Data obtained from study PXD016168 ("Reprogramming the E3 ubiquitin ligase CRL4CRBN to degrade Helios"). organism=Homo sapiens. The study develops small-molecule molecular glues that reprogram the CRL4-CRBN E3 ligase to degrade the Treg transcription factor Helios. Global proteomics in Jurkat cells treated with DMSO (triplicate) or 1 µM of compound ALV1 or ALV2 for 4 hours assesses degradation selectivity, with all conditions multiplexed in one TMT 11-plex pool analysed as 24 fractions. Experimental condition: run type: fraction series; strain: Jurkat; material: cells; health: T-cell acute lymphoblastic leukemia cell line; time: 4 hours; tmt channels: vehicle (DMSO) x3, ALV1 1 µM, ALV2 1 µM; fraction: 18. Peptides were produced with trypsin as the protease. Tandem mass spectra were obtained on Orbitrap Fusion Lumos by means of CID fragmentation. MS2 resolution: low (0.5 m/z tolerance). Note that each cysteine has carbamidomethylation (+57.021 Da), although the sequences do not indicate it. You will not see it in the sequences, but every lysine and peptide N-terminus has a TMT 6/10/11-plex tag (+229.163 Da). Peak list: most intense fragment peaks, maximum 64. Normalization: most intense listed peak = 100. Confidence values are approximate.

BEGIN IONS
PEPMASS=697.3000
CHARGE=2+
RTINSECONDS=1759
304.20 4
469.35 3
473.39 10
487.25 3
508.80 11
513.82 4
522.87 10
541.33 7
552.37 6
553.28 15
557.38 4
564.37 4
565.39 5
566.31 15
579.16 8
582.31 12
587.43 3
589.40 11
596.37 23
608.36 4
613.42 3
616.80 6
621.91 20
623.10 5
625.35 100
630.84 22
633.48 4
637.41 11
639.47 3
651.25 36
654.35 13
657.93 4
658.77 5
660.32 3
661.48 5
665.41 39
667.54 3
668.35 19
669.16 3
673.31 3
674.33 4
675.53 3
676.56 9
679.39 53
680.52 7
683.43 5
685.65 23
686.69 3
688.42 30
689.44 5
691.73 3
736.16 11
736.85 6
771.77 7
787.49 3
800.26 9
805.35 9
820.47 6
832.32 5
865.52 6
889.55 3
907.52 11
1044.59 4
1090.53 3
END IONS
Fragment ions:
* 487.25 = y4
* 805.35 = y7
* 589.40 = b3
* 660.32 = b4
* 820.47 = b5
* 907.52 = b6
* 1044.59 = b7
* 522.87 = b7^2
* 566.31 = b8^2
* 630.84 = b9^2
* 889.55 = b6-18
* 688.42 = precursor-18^2
Call: MLDACSHSED (99%)
Modified residues: only the fixed ones; Error: +0.1 ppm; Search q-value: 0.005; Source protein: Ubiquitin carboxyl-terminal hydrolase 34 (USP34, Q70CQ2); Protein positions: 691-700; Taxon: Homo sapiens; Cleavage: one end was not made by the enzyme